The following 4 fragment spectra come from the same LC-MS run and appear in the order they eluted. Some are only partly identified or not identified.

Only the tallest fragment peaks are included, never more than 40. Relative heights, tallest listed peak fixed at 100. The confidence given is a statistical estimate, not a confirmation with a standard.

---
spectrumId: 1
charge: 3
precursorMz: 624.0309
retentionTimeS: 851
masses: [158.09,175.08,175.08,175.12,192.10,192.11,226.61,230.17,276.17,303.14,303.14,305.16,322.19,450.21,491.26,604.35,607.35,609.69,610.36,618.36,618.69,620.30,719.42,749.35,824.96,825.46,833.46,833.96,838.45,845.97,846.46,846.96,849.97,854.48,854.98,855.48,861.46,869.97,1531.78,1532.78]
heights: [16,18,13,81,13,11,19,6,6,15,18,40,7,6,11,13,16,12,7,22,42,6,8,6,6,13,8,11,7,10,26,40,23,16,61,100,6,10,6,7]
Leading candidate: [TMTpro]-EK[TMTpro]VREETNTR (probable, 90%)
PTMs: a TMTpro tag on the N-terminus and a TMTpro tag on K2
Precursor mass error: +7.7 ppm
Marked peaks: 175.12 = y1, 276.17 = y2, 491.26 = y4, 620.30 = y5, 749.35 = y6, 158.09 = y1-NH3, 618.36 = precursor-NH3³⁺, 618.69 = precursor-NH3³⁺ 13C

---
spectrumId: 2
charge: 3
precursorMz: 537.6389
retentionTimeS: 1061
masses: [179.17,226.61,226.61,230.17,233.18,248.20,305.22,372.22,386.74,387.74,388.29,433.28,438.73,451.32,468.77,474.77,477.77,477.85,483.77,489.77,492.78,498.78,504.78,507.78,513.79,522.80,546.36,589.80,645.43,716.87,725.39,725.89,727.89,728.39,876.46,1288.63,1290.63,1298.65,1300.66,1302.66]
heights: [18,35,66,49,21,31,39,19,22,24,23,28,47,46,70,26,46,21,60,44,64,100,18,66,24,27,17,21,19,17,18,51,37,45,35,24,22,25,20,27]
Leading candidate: no confident match

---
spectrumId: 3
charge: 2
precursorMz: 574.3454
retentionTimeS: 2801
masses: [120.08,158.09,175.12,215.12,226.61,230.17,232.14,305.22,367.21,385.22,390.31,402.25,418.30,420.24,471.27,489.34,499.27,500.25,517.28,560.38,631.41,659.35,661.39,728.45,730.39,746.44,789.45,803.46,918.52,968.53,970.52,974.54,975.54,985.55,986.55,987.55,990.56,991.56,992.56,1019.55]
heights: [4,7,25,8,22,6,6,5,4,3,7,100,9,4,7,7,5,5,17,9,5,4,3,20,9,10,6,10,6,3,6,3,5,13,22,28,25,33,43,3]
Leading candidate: [TMTpro]-DLQAGLAR (uncertain, 45%)
Marked peaks: 175.12 = y1, 728.45 = y7, 420.24 = b1, 661.39 = b3, 789.45 = b5, 158.09 = y1-NH3, 305.22 = intact tag

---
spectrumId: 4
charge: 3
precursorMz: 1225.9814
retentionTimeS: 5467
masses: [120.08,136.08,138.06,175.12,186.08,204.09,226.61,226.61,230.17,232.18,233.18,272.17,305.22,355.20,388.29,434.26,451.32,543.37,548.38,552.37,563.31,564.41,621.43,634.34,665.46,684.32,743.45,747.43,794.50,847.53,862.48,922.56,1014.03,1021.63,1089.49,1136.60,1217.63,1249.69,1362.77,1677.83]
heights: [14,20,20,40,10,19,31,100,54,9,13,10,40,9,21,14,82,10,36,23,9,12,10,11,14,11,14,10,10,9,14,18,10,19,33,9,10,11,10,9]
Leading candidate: [TMTpro]-EEALNNAFK[TMTpro]GDDNTGENNIVQELTK[TMTpro] (probable, 90%)
PTMs: a TMTpro tag on the N-terminus, a TMTpro tag on K9 and a TMTpro tag on K25
Precursor mass error: +0.4 ppm
Marked peaks: 451.32 = y1, 552.37 = y2, 665.46 = y3, 794.50 = y4, 922.56 = y5, 1021.63 = y6, 434.26 = b1, 563.31 = b2, 634.34 = b3, 747.43 = b4, 1014.03 = b13²⁺, 120.08 = immonium F, 305.22 = intact tag

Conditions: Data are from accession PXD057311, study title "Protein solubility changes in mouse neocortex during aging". The sample was sourced from Mus musculus. Sample details: run type: fraction series; material: neocortex; fraction: basic pH fraction 64. Digestion enzyme: trypsin. Instrument: Orbitrap Exploris 480, HCD.